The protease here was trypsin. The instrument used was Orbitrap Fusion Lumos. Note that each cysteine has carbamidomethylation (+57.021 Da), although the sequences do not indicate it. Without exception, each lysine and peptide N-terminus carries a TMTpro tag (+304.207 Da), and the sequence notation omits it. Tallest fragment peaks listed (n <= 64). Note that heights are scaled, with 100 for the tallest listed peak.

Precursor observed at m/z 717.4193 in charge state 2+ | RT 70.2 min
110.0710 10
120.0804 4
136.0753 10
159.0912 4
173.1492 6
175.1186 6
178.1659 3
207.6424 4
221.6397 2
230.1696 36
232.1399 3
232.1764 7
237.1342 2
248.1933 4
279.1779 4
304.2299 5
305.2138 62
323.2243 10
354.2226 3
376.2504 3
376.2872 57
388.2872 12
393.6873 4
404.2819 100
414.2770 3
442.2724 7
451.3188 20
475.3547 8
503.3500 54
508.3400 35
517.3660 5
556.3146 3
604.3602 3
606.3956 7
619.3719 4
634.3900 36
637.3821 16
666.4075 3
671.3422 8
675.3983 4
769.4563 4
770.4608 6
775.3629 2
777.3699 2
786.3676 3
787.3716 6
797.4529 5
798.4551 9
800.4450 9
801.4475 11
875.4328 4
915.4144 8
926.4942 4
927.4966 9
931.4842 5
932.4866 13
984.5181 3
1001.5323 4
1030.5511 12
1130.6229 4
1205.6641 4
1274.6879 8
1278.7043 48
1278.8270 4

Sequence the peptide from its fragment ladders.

The precursor sits at m/z 717.4193 with charge 2+, so the neutral mass is 1432.824 Da.

y series (read from the C-terminus; start 19.018, water plus a proton):
y1 451.3188: +432.3010 = K(+304.21)
y2 508.3400: +57.0212 = G
y3 637.3821: +129.0421 = E
y4 800.4450: +163.0629 = Y
y5 931.4842: +131.0392 = M
y6 1030.5511: +99.0669 = V
Subtracting the last y ion from MH+: 403.28 = V with the terminal +304.21

Stepping through the b ions from the N-terminus, beginning from a proton (1.007):
b1 404.2819: +403.2746 = V with the terminal +304.21
b2 503.3500: +99.0681 = V
b3 634.3900: +131.0400 = M
b4 797.4529: +163.0629 = Y
b5 926.4942: +129.0413 = E
End of the b ladder to MH+ - H2O: 489.33 = maybe G + K(+304.21); order not shown

This spectrum was matched to VVMYEGK, which has a computed mass of 1432.825 Da.

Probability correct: 99%
Ions assigned:
mz,ion
451.3188,y_1 +K
508.3400,y_2 +G
637.3821,y_3 +E
800.4450,y_4 +Y
931.4842,y_5 +M
1030.5511,y_6 +V
404.2819,b_1 +V
503.3500,b_2 +V
634.3900,b_3 +M
797.4529,b_4 +Y
926.4942,b_5 +E
619.3719,y_3-H2O
376.2872,a_1
475.3547,a_2
606.3956,a_3
769.4563,a_4
136.0753,imm(Y)
305.2138,intact tag